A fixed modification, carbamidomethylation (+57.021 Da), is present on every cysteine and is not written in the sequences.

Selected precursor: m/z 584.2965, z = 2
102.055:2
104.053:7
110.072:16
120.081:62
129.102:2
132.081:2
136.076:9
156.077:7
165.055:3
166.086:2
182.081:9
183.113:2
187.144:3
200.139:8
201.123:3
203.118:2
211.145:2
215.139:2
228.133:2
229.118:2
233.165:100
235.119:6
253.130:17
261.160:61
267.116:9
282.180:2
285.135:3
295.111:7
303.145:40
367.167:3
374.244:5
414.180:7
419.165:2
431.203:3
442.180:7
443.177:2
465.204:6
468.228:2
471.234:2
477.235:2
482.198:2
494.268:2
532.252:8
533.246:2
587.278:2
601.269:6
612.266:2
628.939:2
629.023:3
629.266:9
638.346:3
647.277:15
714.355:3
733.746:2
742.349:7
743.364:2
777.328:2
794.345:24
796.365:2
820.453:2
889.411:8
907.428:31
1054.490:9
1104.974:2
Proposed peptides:
1. IFLFDTQHF, probability 0.99
Modifications: none
Share of listed intensity explained: 70%
Backbone bonds with an ion: 8 of 8
Protein match: HEAT repeat-containing protein 1 (HEATR1, Q9H583)
Protein's organism: Homo sapiens
Measured neutral mass: 1166.578 Da
Order not shown by the fragments: none
Ion assignments: 110.072 H immonium, 120.081 F immonium, 166.086 y1, 233.165 a2, 261.160 b2, 285.135 y2-H2O, 303.145 y2, 374.244 b3, 414.180 y3-NH3, 431.203 y3, 477.235 internal LFDT, 482.198 internal DTQH, 532.252 y4, 629.266 y5-H2O, 647.277 y5, 794.345 y6, 889.411 y7-H2O, 907.428 y7, 1054.490 y8

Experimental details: The sample material stems from Homo sapiens. The sample: material: formalin-fixed paraffin-embedded tumor tissue; clinical group: diffuse large B-cell lymphoma; mixed: patient tumor and super-SILAC cell line standard; extract: tryptic peptides, strong anion exchange fractionation. Precursors were fragmented using HCD.